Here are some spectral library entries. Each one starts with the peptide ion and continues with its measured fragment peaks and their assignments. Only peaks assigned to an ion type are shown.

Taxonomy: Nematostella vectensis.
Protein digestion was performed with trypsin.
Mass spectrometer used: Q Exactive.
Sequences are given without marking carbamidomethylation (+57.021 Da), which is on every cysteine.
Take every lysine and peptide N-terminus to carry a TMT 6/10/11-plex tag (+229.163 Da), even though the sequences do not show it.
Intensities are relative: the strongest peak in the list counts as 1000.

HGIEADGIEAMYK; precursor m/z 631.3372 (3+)
102.055  111 = imm E
104.053  90 = imm M
110.071  108 = imm H
136.075  88 = imm Y
143.117  78 = int. GI-CO
171.112  40 = int. GI
173.091  36 = int. EA-CO
175.089  36 = int. AM-CO
183.076  41 = int. EA-H2O
201.086  62 = int. EA
203.084  16 = int. AM
212.628  16 = b2^2
230.169  249 = cleaved tag
243.133  35 = int. IE
244.092  28 = int. ADG
367.227  92 = b1
376.274  432 = y1
424.249  116 = b2
509.337  193 = a3
537.332  196 = b3
539.337  573 = y2
638.379  56 = a4
666.374  379 = b4
670.377  289 = y3
719.399  23 = b5-H2O
737.411  178 = b5
741.413  235 = y4
834.427  57 = b6-H2O
852.438  364 = b6
870.455  159 = y5
881.466  21 = a7
891.449  62 = b7-H2O
909.459  1000 = b7
994.548  136 = a8
1022.542  92 = b8
1133.573  17 = b9-H2O
1151.584  95 = b9
1222.621  23 = b10
Posterior probability: 0.99